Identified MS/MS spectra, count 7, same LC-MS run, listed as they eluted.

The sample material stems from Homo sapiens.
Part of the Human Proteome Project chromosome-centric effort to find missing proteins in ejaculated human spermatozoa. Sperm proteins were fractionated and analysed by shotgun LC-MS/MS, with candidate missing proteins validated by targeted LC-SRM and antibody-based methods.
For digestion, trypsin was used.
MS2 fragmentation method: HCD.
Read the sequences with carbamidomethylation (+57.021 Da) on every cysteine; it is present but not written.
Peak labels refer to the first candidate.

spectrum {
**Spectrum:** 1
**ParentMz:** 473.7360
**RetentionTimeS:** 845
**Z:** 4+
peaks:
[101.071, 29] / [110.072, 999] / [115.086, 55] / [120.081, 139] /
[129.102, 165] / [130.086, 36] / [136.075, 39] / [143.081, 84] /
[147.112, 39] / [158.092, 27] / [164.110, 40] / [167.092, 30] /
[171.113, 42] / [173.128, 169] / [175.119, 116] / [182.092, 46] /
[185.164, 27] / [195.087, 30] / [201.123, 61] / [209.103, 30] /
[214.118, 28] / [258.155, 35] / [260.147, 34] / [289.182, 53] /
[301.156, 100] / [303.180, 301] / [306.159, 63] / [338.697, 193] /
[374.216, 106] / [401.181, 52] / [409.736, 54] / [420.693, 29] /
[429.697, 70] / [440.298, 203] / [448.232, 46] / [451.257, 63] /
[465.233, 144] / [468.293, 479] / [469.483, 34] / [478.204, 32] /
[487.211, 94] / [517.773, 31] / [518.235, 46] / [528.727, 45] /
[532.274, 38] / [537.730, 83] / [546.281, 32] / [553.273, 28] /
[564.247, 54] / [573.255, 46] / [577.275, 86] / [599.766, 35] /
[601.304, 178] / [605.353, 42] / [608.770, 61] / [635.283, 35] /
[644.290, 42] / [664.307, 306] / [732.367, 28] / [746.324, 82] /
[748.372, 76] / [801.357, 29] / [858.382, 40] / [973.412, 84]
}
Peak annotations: 110.072 = immonium H; 115.086 = AA-CO internal; 143.081 = AA internal; 158.092 = y1-NH3; 167.092 = GH-CO internal; 175.119 = y1; 195.087 = GH internal; 209.103 = HA internal; 214.118 = AAA internal; 258.155 = b2; 303.180 = b5++; 338.697 = b6++; 374.216 = b7++; 401.181 = y6++; 409.736 = b8++; 420.693 = y7-H2O++; 429.697 = y7++; 440.298 = a4; 448.232 = y3; 451.257 = b9-H2O++; 468.293 = b4; 469.483 = p-NH3++++; 478.204 = y8-H2O++; 487.211 = y8++; 517.773 = b10++; 528.727 = y9-H2O++; 537.730 = y9++; 546.281 = b11++; 564.247 = y10-H2O++; 573.255 = y10++; 577.275 = y4; 599.766 = y11-H2O++; 605.353 = b5; 608.770 = y11++; 635.283 = y12-H2O++; 644.290 = y12++; 664.307 = y5; 801.357 = y6; 858.382 = y7; 973.412 = y8
Rank 1: RTPIHAAATN[+0.9840]GHSECLR (99%)
Modified residues: deamidation on N10; Error: +1.6 ppm; Matched intensity: 71%; Measured neutral mass: 1890.915 Da

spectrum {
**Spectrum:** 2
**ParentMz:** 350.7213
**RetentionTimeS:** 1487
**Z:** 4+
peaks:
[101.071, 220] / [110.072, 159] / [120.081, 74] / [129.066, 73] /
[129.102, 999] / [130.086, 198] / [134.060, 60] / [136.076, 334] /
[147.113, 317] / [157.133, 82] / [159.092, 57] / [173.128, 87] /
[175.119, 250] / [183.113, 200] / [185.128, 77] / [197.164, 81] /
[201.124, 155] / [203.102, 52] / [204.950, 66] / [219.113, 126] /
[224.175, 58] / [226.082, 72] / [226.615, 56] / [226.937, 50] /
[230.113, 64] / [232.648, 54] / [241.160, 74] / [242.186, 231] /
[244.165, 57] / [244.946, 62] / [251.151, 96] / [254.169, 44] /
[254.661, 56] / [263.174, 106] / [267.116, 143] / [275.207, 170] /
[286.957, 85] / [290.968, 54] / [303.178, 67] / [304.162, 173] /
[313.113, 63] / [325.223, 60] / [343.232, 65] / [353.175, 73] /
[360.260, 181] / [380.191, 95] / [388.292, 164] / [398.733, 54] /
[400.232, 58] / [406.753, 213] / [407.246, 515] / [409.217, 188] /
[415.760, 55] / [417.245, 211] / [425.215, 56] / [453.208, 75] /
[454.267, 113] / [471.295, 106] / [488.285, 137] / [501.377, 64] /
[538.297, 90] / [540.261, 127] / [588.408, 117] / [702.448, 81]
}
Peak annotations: 101.071 = immonium Q; 129.102 = y1-H2O; 130.086 = y1-NH3; 147.113 = y1; 224.175 = b2-H2O; 242.186 = b2; 275.207 = y2; 325.223 = b3-H2O; 343.232 = b3; 388.292 = y3; 406.753 = y7-H2O++; 407.246 = y7-NH3++; 415.760 = y7++; 454.267 = b4-NH3; 471.295 = b4; 501.377 = y4; 588.408 = y5; 702.448 = y6
Rank 1: KLTQVQNSLLKK (99%)
Modified residues: none; Error: +0.2 ppm; Matched intensity: 45%; Measured neutral mass: 1398.856 Da

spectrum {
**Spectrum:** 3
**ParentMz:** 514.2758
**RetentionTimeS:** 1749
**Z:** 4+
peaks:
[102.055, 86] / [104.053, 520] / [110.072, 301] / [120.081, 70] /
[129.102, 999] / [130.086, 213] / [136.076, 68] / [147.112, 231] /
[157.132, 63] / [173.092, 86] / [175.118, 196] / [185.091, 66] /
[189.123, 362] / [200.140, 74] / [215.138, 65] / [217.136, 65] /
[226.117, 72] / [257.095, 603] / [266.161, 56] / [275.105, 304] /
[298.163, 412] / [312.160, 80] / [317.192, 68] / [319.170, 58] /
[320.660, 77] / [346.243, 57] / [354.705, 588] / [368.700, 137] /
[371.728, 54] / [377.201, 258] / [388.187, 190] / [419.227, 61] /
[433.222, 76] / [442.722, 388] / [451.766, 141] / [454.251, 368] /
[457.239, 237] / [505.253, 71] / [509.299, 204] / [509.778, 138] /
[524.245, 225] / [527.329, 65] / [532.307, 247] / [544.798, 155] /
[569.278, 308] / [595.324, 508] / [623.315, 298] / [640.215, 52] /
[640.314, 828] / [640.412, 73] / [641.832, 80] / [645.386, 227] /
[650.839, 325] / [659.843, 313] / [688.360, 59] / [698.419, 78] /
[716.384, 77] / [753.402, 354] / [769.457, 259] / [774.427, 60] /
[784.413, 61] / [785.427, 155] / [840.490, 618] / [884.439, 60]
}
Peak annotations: 102.055 = immonium E; 110.072 = immonium H; 129.102 = y1-H2O; 130.086 = y1-NH3; 147.112 = y1; 266.161 = b2; 312.160 = b5++; 346.243 = y3; 368.700 = b6++; 433.222 = b7++; 451.766 = y8++; 524.245 = b4; 532.307 = y5; 544.798 = y10++; 595.324 = y11++; 623.315 = b5; 645.386 = y6; 650.839 = y12-H2O++; 659.843 = y12++; 716.384 = y13++; 774.427 = y7
Rank 1: HKEEVLETADKELGEAKK (99%)
Modified residues: none; Error: +2.4 ppm; Matched intensity: 35%; Measured neutral mass: 2053.074 Da

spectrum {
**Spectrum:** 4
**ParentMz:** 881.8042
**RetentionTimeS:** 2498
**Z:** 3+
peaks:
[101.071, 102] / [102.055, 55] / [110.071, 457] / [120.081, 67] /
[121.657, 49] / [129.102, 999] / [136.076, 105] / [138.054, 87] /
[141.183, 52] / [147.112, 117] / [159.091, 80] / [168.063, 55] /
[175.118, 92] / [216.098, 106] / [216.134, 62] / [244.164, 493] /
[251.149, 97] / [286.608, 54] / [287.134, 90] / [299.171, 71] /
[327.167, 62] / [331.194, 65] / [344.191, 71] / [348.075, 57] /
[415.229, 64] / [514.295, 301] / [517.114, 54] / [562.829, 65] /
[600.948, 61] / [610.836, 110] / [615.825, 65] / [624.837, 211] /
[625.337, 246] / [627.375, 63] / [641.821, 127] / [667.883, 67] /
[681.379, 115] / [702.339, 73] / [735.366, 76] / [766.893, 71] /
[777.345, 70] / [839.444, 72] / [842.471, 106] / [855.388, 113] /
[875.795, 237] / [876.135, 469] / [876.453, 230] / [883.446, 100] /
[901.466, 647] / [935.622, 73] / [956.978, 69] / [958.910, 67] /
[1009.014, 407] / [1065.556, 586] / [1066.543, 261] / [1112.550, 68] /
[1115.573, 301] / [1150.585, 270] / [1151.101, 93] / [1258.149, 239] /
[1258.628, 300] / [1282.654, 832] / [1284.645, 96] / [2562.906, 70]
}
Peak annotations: 101.071 = immonium Q; 102.055 = immonium E; 110.071 = immonium H; 129.102 = y1-H2O; 147.112 = y1; 159.091 = immonium W; 216.098 = SQ internal; 216.134 = b2; 244.164 = y2; 251.149 = HL internal; 287.134 = SQA internal; 299.171 = QAV internal; 327.167 = b3-NH3; 331.194 = y3; 344.191 = b3; 415.229 = b4; 514.295 = b5; 615.825 = b12-H2O++; 624.837 = b12++; 625.337 = b12++ isotope; 627.375 = b6; 641.821 = y11++; 681.379 = b13++; 766.893 = y13++; 842.471 = b8; 875.795 = p-H2O+++; 876.135 = p-NH3+++; 901.466 = y16++; 956.978 = y17-NH3++; 1009.014 = y18++; 1065.556 = y19++; 1258.149 = y23++; 1282.654 = y11
Rank 1: KSQAVLSQPTAHLPQERPASWSPK (99%)
Modified residues: none; Error: -0.8 ppm; Matched intensity: 70%; Measured neutral mass: 2642.391 Da

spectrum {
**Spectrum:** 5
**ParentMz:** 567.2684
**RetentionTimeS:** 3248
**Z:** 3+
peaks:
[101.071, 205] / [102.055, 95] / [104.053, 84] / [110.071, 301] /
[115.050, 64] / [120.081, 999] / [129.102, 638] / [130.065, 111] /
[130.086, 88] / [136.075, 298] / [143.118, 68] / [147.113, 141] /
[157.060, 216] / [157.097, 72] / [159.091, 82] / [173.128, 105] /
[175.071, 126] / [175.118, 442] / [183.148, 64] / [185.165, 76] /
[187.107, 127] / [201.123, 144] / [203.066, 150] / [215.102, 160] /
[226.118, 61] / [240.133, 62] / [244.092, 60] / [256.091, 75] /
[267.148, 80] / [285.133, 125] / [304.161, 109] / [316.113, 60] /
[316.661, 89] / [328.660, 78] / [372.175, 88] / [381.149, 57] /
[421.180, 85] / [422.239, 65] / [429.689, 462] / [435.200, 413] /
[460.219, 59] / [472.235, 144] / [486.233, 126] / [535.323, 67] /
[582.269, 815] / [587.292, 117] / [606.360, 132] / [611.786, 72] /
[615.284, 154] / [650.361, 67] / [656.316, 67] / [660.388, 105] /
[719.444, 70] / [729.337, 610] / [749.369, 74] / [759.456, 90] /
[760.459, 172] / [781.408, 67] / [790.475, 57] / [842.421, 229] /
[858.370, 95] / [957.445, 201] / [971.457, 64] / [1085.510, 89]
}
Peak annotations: 101.071 = immonium Q; 102.055 = immonium E; 104.053 = immonium M; 110.071 = immonium H; 120.081 = immonium F; 175.071 = a2; 175.118 = y1; 203.066 = b2; 244.092 = QD internal; 285.133 = FH internal; 304.161 = y2; 372.175 = b6++; 381.149 = HQD internal; 421.180 = b7-NH3++; 429.689 = b7++; 435.200 = y3; 460.219 = b4-H2O; 486.233 = b8++; 582.269 = y4; 587.292 = a5; 611.786 = y9++; 615.284 = b5; 729.337 = y5; 749.369 = y11++; 842.421 = y6; 858.370 = b7; 957.445 = y7; 971.457 = b8; 1085.510 = y8
Rank 1: SDKFHQDLFFMER (99%)
Modified residues: none; Error: +0.6 ppm; Matched intensity: 62%; Measured neutral mass: 1698.783 Da

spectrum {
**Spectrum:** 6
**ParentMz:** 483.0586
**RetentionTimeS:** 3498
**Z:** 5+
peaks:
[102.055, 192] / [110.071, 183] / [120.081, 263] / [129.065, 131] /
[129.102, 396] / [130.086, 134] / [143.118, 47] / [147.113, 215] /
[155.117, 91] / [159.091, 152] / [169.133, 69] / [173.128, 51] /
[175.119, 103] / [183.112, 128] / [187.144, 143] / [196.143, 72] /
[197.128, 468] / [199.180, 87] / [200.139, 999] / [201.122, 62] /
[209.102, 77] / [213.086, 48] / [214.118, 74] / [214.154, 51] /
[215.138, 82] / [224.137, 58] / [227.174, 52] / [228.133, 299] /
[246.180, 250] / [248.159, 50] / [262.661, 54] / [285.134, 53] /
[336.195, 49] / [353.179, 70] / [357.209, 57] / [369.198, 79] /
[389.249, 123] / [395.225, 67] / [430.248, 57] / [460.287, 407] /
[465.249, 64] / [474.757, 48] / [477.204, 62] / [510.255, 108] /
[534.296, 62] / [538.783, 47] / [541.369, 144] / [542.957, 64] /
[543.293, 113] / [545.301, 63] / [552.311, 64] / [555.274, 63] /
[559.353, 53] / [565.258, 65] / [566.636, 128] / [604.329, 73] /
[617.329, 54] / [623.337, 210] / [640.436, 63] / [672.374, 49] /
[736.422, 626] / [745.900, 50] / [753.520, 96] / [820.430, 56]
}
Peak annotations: 102.055 = immonium E; 110.071 = immonium H; 120.081 = immonium F; 129.102 = y1-H2O; 130.086 = y1-NH3; 147.113 = y1; 214.154 = a2; 224.137 = b2-H2O; 246.180 = y2; 353.179 = b3-H2O; 357.209 = y3-H2O; 542.957 = y13+++; 543.293 = y13+++ isotope; 566.636 = y14+++; 604.329 = y15+++
Rank 1: QIEETLAHFHLTKDM[+15.9949]LLEVK (90%)
Modified residues: oxidation on M15; Error: -0.0 ppm; Matched intensity: 27%; Measured neutral mass: 2410.257 Da

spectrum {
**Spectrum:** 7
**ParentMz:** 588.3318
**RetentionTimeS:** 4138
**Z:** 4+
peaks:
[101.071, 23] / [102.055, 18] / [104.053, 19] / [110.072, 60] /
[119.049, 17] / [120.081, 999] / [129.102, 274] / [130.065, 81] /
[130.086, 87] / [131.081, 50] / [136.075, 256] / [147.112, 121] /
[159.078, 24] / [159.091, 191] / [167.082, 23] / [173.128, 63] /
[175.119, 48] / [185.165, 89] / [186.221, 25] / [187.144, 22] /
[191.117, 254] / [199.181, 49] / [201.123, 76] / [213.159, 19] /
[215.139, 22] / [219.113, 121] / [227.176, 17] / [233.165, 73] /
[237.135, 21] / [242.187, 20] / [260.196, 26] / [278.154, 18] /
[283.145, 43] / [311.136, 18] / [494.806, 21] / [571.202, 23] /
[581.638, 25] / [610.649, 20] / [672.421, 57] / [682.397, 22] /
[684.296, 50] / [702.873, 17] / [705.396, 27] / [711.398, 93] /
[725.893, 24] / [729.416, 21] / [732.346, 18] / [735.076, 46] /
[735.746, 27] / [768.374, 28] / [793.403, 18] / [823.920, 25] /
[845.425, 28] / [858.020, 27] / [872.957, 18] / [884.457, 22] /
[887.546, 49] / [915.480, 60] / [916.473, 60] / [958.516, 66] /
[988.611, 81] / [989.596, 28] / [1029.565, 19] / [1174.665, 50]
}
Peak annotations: 102.055 = immonium E; 120.081 = immonium F; 129.102 = y1-H2O; 130.086 = y1-NH3; 131.081 = AS-CO internal; 147.112 = y1; 159.078 = AS internal; 159.091 = immonium W; 185.165 = VI-CO internal; 187.144 = y3++; 191.117 = a2; 199.181 = II-CO internal; 213.159 = VI internal; 219.113 = b2; 227.176 = II internal; 242.187 = y2-H2O; 260.196 = y2; 278.154 = a3; 494.806 = y9++; 672.421 = y6; 682.397 = y19+++; 711.398 = y20+++; 735.076 = y21+++; 858.020 = y15++; 887.546 = y8; 988.611 = y9; 1174.665 = y10
Rank 1: FASGSADKSVIIWTSKLEGILK (99%)
Modified residues: none; Error: +1.6 ppm; Matched intensity: 66%; Measured neutral mass: 2349.298 Da